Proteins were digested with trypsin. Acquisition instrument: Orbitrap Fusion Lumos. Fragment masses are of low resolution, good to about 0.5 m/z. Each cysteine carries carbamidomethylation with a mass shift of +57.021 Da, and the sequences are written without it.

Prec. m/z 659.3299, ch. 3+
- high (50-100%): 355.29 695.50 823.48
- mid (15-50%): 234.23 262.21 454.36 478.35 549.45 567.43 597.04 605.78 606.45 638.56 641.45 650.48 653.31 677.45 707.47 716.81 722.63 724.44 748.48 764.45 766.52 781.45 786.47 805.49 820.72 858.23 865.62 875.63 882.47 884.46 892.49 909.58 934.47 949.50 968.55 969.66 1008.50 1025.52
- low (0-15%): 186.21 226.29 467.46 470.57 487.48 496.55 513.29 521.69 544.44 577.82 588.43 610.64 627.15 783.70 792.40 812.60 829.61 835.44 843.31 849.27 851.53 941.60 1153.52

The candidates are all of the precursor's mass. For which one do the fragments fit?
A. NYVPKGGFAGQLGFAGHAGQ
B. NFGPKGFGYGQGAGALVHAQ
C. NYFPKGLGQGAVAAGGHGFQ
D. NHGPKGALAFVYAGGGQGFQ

B = NFGPKGFGYGQGAGALVHAQ. Counting the matched b and y ions gives 6 for A, 21 for B, 6 for C and 2 for D.

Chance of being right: 99%
Fragment annotation: 234.23 (a2) | 262.21 (b2) | 355.29 (y3) | 454.36 (y4) | 513.29 (b10²⁺) | 544.44 (b5) | 549.45 (y5-H2O) | 567.43 (y5) | 597.04 (b12-H2O²⁺) | 638.56 (y6) | 641.45 (b13²⁺) | 677.45 (y7-H2O) | 695.50 (y7) | 716.81 (y15²⁺) | 748.48 (b7) | 766.52 (y8) | 805.49 (b8) | 823.48 (y9) | 829.61 (y17²⁺) | 858.23 (y18²⁺) | 968.55 (b9) | 969.66 (b9 13C) | 1025.52 (b10)